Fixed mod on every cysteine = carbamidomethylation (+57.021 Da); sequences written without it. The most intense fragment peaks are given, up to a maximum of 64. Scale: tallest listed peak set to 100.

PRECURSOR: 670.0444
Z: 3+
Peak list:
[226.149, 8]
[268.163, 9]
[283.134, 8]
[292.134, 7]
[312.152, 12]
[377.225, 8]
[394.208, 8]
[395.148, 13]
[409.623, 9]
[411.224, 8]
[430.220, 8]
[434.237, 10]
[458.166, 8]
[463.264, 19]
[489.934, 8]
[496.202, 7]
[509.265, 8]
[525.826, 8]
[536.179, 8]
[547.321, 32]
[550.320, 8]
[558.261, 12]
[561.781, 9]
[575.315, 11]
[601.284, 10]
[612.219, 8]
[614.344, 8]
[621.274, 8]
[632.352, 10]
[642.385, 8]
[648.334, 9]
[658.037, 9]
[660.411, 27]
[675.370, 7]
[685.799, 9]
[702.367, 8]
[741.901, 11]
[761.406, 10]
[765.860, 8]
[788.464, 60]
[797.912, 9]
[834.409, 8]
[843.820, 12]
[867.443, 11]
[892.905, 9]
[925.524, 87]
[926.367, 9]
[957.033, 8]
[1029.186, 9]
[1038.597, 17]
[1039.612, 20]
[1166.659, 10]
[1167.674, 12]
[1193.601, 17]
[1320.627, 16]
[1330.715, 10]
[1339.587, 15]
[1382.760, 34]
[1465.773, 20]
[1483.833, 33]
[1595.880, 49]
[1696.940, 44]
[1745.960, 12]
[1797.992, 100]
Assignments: 434.237 -> y(4); 547.321 -> y(5) +L; 660.411 -> y(6) +I; 788.464 -> y(7) +Q; 925.524 -> y(8) +H; 463.264 -> y(8)++; 1038.597 -> y(9) +I; 1166.659 -> y(10) +Q; 741.901 -> y(13)++ +TSQ; 1595.880 -> y(14) +L; 1696.940 -> y(15) +T; 1797.992 -> y(16) +T; 642.385 -> y(6)-H2O; 575.315 -> y(10)-NH3++; 1465.773 -> y(13)-NH3; 1330.715 -> b(12)-H2O
Sequence: PITTLTSQQIHQILASTR
ID confidence: 99%
Runners-up: n/a
PTMs: none
Molecular formula: C87H150N26O28
Calculated monoisotopic mass: 2007.1113 Da
Precursor error: +0.0 ppm
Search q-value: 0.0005
Protein's organism: Mus musculus
Measured neutral mass: 2007.111 Da
Peptide ends: one end was not made by the enzyme
Residues the ladder does not order: P1-I2, T6-Q8, A15-R18

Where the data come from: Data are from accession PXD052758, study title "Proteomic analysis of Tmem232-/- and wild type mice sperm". Sample organism: Mus musculus. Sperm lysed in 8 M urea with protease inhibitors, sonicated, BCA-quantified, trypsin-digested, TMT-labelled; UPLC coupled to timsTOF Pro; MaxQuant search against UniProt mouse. Recorded for this sample: material: sperm from caudal epididymis; time: 8 weeks old; multiplexed genotypes: Tmem232 knockout and wild type. Proteins were cut into peptides with trypsin. Spectrometer: timsTOF Pro. The software merged each recognised isotope cluster into one peak at charge 1.